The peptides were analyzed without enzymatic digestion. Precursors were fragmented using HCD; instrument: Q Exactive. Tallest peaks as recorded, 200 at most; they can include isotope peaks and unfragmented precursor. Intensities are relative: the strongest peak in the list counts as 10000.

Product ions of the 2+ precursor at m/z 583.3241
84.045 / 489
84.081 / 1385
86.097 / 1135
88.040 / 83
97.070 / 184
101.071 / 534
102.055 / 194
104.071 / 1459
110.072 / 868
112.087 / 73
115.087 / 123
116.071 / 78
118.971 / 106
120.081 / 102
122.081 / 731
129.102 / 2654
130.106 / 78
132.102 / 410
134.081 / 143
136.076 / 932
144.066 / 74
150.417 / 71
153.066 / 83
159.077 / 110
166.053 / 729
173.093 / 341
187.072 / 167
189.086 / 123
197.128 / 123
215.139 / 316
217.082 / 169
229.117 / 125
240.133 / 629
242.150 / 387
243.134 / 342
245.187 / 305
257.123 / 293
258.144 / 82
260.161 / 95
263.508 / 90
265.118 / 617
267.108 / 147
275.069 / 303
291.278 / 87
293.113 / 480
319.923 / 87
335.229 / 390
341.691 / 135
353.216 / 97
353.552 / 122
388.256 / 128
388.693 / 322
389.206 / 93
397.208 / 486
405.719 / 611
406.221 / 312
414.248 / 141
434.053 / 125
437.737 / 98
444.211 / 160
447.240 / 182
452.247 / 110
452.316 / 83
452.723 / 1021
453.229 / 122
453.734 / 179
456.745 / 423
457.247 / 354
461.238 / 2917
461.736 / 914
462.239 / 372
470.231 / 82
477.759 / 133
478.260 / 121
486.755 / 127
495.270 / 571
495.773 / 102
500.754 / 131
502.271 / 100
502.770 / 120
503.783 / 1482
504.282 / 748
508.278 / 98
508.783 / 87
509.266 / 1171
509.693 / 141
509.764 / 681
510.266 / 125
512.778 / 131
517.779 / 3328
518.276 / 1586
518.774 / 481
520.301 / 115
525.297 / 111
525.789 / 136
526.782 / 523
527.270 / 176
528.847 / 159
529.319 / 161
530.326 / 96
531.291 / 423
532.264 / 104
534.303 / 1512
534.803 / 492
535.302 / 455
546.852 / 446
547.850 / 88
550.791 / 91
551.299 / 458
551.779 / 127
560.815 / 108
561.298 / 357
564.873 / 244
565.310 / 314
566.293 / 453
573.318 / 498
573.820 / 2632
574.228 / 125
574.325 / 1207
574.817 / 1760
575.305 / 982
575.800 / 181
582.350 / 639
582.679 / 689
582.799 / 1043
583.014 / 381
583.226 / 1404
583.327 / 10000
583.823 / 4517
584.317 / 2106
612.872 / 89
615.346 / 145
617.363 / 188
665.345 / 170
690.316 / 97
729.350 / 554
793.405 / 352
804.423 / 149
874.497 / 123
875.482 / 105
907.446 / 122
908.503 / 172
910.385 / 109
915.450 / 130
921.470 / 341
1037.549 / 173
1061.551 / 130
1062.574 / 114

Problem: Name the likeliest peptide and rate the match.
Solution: KERHNQQLI [secure]

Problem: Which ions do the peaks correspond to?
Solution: precursor++ at 583.327 | b8++ at 517.779 | b7++ at 461.238 | immonium K-NH3 at 84.081 | b8-NH3++ at 509.266 | immonium L/I at 86.097 | b7-NH3++ at 452.723 | b7++ 13C at 461.736 | immonium H at 110.072 | b8-NH3++ 13C at 509.764 | b2-H2O at 240.133 | immonium Q at 101.071 | immonium E-H2O at 84.045 | b6++ at 397.208 | b4 at 551.299 | y1 at 132.102 | b7++ 13C2 at 462.239 | b6 at 793.405 | b7 at 921.470 | b6-NH3++ at 388.693 | y2 at 245.187 | immonium E at 102.055 | y8 at 1037.549 | y7 at 908.503 | b5 at 665.345 | y5 at 615.346 | b3 at 414.248 | b8-NH3++ 13C2 at 510.266 | b7-NH3++ 13C at 453.229 | b2 at 258.144 | immonium R-NH3 at 112.087